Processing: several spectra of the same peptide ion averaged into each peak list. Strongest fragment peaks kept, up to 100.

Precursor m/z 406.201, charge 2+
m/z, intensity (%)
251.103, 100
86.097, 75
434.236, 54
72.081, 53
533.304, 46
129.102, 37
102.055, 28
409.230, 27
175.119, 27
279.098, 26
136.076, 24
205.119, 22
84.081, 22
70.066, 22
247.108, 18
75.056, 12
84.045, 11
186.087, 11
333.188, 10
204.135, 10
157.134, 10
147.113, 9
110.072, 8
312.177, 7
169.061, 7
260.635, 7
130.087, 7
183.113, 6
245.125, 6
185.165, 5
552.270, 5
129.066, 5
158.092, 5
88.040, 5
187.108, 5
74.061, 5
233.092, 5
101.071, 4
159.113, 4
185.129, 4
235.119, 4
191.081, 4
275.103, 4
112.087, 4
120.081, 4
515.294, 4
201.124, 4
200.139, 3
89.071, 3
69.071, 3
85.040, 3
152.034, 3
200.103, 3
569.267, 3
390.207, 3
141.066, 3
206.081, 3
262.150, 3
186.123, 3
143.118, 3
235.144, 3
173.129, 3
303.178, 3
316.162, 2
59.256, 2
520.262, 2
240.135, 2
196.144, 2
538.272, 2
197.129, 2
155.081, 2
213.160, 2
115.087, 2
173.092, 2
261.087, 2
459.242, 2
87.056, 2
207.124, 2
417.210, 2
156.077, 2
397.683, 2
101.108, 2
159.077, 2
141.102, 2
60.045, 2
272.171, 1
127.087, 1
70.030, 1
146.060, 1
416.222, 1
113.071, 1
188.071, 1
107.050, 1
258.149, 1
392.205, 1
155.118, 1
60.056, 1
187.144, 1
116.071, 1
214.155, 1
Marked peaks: 175.12 y1 +R, 262.15 y2 +S, 333.19 y3 +A, 434.24 y4 +T, 533.30 y5 +V, 279.10 b2 +DY, 158.09 y1-17, 245.13 y2-17, 316.16 y3-17, 416.22 y4-18, 417.21 y4-17, 515.29 y5-18, 258.15 y5-18(2+), 261.09 b2-18, 88.04 a1, 251.10 a2, 141.07 internal-AS-18, 155.08 internal-TA-18, 159.08 internal-AS, 173.09 internal-TA, 173.13 internal-VT-28, 183.11 internal-VT-18, 201.12 internal-VT, 60.05 immonium S, 72.08 immonium V, 74.06 immonium T, 112.09 immonium R-17, 136.08 immonium Y
Candidate peptides:
* DYVTASR | 99%
Mods: none; Elemental formula: C34H54N10O13; Protein: Dipeptide transport system permease protein DppC (dppC, P0AEG1); Residues: 191-197; Organism: Escherichia coli

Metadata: Material from Escherichia coli was analysed. Fragmentation | HCD.